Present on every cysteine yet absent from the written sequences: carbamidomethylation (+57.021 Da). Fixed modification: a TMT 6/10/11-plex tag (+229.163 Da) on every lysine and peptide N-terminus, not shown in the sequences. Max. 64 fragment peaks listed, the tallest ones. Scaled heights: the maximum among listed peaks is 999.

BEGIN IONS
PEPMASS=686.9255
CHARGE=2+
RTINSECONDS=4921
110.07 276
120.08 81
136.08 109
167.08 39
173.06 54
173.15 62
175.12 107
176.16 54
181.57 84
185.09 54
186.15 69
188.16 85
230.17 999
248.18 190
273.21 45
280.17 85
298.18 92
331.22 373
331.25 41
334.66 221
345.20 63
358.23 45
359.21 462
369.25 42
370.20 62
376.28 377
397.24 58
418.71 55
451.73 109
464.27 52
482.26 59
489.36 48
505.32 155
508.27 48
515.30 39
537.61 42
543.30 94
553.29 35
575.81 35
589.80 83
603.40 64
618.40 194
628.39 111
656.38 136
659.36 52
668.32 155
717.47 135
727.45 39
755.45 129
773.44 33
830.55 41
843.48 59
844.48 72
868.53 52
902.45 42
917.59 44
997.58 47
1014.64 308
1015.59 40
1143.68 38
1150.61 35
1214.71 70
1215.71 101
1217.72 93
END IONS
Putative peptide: EPSIVLEK (0.99)
PTMs: only the fixed ones
Mass error: -1.1 ppm
Cleavages seen: 7 of 7
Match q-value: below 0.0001
Protein: TBC1 domain family member 13 (Tbc1d13, Q8R3D1)
Protein positions: 18-25
Taxon: Mus musculus
Precursor neutral mass: 1371.836 Da
Order not shown by the fragments: none
Fragment annotation: intact tag (230.17), b1+ (359.21), y1+ (376.28), a1+ (331.22), y7+ (1014.64), y3+ (618.40), y2+ (505.32), b4+ (656.38), y4+ (717.47), b5+ (755.45), a4+ (628.39), b3+ (543.30), PSI internal (298.18), PSI-H2O internal (280.17), PSIV internal (397.24), b6+ (868.53), b7+ (997.58), y6+ (917.59), y5+ (830.55), a3+ (515.30), a5+ (727.45)

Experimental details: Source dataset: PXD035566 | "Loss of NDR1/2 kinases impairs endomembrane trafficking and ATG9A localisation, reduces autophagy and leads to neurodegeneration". This one is from Mus musculus. Recorded for this sample: strain: C57BL/6J background; material: hippocampus; time: postnatal day 20; extract: total proteome (phospho-enrichment flow-through), high-pH reversed-phase fraction; tmt mix: 5 control and 5 Ndr1/2 double knockout hippocampi; fraction: high-pH fraction 4. Proteins were subjected to digestion with trypsin. The mass spectrometer used was Orbitrap Eclipse, with HCD as the fragmentation method.